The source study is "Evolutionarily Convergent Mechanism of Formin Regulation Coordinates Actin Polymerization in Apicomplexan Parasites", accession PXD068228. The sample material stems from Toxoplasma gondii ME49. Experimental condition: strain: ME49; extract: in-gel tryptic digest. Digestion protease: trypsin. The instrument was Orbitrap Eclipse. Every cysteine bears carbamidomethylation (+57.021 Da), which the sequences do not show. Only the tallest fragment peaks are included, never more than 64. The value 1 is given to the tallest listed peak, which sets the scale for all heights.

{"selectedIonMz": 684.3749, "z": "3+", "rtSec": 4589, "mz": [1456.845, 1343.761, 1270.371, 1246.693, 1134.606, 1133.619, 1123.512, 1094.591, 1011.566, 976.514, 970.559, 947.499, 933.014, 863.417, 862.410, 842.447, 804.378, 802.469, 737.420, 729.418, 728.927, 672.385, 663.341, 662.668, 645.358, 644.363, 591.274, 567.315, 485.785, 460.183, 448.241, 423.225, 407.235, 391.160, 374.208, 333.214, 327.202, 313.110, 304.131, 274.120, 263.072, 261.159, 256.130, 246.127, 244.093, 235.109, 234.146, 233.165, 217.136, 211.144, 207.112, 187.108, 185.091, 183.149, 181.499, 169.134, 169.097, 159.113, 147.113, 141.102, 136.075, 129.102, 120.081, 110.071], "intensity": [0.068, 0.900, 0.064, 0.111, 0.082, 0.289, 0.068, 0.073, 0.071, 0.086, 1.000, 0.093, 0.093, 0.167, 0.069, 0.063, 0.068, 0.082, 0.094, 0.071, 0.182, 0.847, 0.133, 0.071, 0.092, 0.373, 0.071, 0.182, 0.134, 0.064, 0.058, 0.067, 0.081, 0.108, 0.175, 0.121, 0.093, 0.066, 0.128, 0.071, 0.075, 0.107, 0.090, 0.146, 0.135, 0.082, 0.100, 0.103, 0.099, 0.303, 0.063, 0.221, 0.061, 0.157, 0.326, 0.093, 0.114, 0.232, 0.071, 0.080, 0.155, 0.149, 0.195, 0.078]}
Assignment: VSSSSFLPLYPTKPVDVSK [almost certain]
PTMs: none; Precursor mass error: +2.1 ppm; Matched intensity: 68%; Cleavages seen: 11 of 18; Taxon: Toxoplasma gondii; Order not shown by the fragments: V1-S2, P8-L9, P11-K13, P14-V15
Peak assignments: 970.559 is y9; 1343.761 is y12; 672.385 is y12++; 644.363 is y6; 211.144 is LP internal; 1133.619 is y10; 159.113 is a2; 187.108 is b2; 120.081 is Imm-F; 728.927 is y13++; 567.315 is y10++; 374.208 is PLY internal; 183.149 is LP-CO internal; 136.075 is Imm-Y; 129.102 is y1-H2O; 485.785 is y9++; 333.214 is y3; 169.097 is b2-H2O; 261.159 is FL internal; 233.165 is FL-CO internal; 234.146 is y2; 327.202 is PTK internal; 933.014 is y17++; 256.130 is b3-H2O; 235.109 is SF internal; 802.469 is y14++; 147.113 is y1; 1456.845 is y13; 207.112 is SF-CO internal; 448.241 is y4